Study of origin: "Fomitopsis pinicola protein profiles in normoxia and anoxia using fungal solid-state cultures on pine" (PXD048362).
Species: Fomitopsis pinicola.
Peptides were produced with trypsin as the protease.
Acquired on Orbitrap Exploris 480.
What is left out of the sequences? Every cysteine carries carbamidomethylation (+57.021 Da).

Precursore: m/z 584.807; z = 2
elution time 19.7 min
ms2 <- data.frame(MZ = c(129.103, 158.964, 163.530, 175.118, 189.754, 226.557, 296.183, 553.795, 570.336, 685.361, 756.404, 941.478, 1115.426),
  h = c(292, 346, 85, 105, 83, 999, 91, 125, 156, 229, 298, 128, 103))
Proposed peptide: VGAGQADGIQPR [probable, 90%]
Mods: none | Chemical formula: C48H81N17O17 | Bonds covered: 5 of 11 | Precursor neutral mass: 1167.599 Da | Order not fixed by the main ion series: V1-A3, G4-Q5, G8-P11
Peaks accounted for: a2 129.103, y1 175.118, y5 570.336, y6 685.361, y7 756.404, y9 941.478